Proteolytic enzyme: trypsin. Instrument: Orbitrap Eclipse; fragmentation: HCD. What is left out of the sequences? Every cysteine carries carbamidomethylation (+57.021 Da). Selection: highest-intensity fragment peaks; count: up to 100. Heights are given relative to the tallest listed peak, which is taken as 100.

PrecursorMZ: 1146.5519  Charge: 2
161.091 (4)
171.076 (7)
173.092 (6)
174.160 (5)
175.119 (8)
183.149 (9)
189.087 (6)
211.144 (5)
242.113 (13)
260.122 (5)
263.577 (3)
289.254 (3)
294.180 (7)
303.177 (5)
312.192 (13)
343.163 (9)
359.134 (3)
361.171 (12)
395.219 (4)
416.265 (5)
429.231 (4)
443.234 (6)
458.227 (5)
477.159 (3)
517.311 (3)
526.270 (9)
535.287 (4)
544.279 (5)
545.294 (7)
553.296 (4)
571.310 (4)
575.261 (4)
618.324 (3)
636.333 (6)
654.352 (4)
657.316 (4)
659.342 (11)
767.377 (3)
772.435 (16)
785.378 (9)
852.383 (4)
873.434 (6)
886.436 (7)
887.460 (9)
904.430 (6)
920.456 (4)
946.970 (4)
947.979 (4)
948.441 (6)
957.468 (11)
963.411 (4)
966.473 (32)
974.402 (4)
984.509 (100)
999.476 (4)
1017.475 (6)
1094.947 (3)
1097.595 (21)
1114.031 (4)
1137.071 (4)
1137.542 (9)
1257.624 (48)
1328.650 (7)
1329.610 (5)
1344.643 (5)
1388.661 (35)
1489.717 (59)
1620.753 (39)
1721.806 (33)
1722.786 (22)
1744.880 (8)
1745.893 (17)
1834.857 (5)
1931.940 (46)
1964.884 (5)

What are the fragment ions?
175.12 y1 +R, 303.18 y2 +Q, 416.27 y3 +I, 545.29 y4 +E, 659.34 y5 +N, 772.44 y6 +L, 887.46 y7 +D, 984.51 y8 +P, 1097.60 y9 +L, 1257.62 y10 +C, 1388.66 y11 +M, 1489.72 y12 +T, 1620.75 y13 +M, 1721.81 y14 +T, 1834.86 y15 +L, 1931.94 y16 +P, 966.47 y16²⁺, 189.09 b2 +ST, 260.12 b3 +A, 361.17 b4 +T, 458.23 b5 +P, 571.31 b6 +L, 904.43 b9 +TMT, 852.38 y14-H2O²⁺, 957.47 y16-H2O²⁺, 171.08 b2-H2O, 242.11 b3-H2O, 343.16 b4-H2O, 553.30 b6-H2O, 654.35 b7-H2O, 785.38 b8-H2O, 886.44 b9-H2O, 1017.48 b10-H2O, 161.09 a2, 1137.54 precursor-H2O²⁺, 173.09 int. TA, 183.15 int. PL-CO, 211.14 int. PL, 294.18 int. TPL-H2O, 312.19 int. TPL, 443.23 int. PLTM, 544.28 int. PLTMT

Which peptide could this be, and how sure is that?
STATPLTMTMCLPDLNEIQR (confidence 99%)

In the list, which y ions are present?
y1, y2, y3, y4, y5, y6, y7, y8, y9, y10, y11, y12, y13, y14, y15 and y16.

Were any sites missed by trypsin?
No missed cleavages.